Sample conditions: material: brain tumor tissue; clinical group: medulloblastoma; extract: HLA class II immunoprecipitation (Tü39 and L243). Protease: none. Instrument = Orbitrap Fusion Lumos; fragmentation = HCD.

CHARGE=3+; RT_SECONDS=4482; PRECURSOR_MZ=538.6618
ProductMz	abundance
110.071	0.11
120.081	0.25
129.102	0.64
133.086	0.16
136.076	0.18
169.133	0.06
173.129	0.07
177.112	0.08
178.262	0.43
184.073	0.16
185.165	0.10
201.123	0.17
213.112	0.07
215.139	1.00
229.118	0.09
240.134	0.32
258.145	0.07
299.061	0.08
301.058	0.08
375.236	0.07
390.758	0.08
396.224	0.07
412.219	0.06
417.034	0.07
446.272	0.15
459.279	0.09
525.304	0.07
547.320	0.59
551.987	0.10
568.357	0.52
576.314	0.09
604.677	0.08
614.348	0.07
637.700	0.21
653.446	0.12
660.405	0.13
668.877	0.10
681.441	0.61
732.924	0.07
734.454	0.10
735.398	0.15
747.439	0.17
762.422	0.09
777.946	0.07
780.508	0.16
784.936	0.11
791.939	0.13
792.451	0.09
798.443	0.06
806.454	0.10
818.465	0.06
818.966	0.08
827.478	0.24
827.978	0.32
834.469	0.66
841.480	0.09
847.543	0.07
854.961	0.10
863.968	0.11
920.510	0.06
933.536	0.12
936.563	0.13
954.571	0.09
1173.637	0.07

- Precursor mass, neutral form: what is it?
  The expression (m/z − 1.00728) × 3 evaluates to 1612.964 Da.

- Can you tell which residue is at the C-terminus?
  Arginine, symbol R.

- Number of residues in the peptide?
  The peptide is 15 residues long.

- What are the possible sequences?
  RLIGQIVSSITASLR, 99%

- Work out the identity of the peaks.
  834.469 → y8+
681.441 → b6+
547.320 → y5+
568.357 → b5+
747.439 → y7+
780.508 → b7+
446.272 → y4+
660.405 → y6+
936.563 → b9-H2O+
653.446 → a6+
933.536 → y9+
954.571 → b9+
390.758 → b7++
375.236 → y3+